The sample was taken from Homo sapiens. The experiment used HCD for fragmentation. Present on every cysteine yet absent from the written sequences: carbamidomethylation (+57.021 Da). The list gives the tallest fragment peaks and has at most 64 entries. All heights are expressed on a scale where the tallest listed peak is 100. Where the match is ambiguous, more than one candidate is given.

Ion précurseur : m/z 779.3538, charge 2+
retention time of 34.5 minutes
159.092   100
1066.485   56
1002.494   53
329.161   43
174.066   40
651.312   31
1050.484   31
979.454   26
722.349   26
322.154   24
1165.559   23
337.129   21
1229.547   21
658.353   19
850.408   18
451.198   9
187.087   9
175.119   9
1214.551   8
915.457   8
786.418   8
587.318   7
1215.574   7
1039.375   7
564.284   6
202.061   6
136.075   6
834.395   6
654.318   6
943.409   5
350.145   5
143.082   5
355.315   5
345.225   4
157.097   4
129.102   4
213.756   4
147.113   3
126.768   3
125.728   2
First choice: AAWYSEQASIEM[Oxidation]R (prob. 99%)
Modified residues: oxidation on M12 | Monoisotopic mass: 1556.6929 Da | Matched intensity: 61% | Backbone bonds with an ion: 11 of 12 | Measured neutral mass: 1556.693 Da | Stretches of unproven order: none
Assignments:
136.075: imm(Y)
143.082: b2
159.092: imm(W)
175.119: y1
322.154: y2
329.161: b3
451.198: y3
564.284: y4
587.318: y5-CH4SO
651.312: y5
658.353: y6-CH4SO
722.349: y6
850.408: y7
915.457: y8-CH4SO
979.454: y8
1066.485: y9
1229.547: y10